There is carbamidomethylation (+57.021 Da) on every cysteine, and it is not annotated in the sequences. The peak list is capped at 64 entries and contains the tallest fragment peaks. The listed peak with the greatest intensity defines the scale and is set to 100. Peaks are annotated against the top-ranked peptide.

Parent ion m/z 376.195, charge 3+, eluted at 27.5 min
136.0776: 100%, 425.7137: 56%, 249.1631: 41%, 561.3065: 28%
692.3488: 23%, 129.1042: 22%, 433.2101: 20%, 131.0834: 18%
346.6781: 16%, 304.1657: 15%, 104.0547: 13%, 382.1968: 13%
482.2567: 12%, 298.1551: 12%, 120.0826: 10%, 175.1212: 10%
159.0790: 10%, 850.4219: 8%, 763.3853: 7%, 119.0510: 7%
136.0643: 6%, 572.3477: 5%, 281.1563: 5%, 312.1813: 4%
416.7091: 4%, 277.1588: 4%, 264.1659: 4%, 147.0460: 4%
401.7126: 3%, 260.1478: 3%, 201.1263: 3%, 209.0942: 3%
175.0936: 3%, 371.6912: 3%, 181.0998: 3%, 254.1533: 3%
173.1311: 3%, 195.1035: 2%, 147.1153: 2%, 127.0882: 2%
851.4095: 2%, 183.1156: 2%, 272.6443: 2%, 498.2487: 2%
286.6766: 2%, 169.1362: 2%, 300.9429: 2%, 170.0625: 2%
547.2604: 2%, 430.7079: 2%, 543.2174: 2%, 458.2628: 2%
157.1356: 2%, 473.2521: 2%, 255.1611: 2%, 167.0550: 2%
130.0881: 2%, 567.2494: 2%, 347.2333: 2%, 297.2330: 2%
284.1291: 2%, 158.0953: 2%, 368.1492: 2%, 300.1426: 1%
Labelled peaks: 175.12 y1, 304.17 y2, 433.21 y3, 561.31 y4, 281.16 y4(2+), 692.35 y5, 346.68 y5(2+), 763.39 y6, 382.20 y6(2+), 850.42 y7, 425.71 y7(2+), 482.26 y8(2+), 277.16 b2, 158.10 y1-NH3, 272.64 y4-NH3(2+), 416.71 y7-H2O(2+), 473.25 y8-H2O(2+), 249.16 a2, 131.08 SA-CO internal, 159.08 SA internal, 173.13 IS-CO internal, 183.12 IS-H2O internal, 201.13 IS internal, 260.15 MK internal, 104.05 immonium M, 136.08 immonium Y
Peptide: YISAMKEER [99%]
Elemental formula: C48H79N13O16S | Calculated monoisotopic mass: 1125.5488 Da | Backbone bonds with an ion: 8 of 8 | Observed mass: 1125.563 Da

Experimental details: Sample details: material: bacterial cells; medium: meat simulation medium; time: exponential growth phase. Proteolytic enzyme: trypsin. The fragmentation method was HCD, and the measurements were made on Q Exactive HF-X.